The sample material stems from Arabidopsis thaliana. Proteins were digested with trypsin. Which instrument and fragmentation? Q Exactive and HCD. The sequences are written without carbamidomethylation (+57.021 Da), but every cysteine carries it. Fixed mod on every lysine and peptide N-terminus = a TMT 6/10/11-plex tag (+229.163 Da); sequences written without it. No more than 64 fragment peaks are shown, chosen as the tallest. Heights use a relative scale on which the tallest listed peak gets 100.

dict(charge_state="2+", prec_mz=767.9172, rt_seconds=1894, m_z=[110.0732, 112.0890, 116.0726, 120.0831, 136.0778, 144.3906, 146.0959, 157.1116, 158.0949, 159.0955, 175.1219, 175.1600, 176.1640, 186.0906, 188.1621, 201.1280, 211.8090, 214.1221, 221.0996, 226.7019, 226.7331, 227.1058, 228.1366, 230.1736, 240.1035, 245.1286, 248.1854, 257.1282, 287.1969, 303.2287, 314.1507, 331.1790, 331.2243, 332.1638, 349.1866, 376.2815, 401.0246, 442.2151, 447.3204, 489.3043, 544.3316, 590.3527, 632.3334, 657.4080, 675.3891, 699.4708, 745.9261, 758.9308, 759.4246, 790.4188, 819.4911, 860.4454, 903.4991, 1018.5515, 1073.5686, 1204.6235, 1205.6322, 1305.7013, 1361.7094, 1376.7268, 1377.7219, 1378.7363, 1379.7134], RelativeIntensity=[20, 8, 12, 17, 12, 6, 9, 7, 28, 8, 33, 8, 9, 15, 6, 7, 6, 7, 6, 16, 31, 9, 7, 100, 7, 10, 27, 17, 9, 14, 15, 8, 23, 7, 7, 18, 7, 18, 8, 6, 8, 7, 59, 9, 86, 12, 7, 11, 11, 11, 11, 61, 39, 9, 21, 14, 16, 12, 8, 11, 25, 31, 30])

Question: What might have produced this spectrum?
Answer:
1. TWDLDVGGLSSR (high)

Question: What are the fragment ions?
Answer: 230.1736 [cleaved tag]; 675.3891 [y7]; 860.4454 [b5]; 632.3334 [b3]; 903.4991 [y9]; 175.1219 [y1]; 158.0949 [y1-17]; 331.2243 [b1]; 1073.5686 [b8]; 1205.6322 [y11 isotope]; 303.2287 [a1]; 1204.6235 [y11]; 790.4188 [y8]; 759.4246 [prec-18^2+ isotope]; 758.9308 [prec-18^2+]; 245.1286 [y2-17]; 1018.5515 [y10]; 159.0955 [Imm-W]; 112.0890 [Imm-R-17]; 331.1790 [y3-18]; 349.1866 [y3]; 214.1221 [VGG internal]; 332.1638 [y3-17]; 228.1366 [GGL internal]; 157.1116 [y1-18]; 201.1280 [LS internal]; 489.3043 [a2]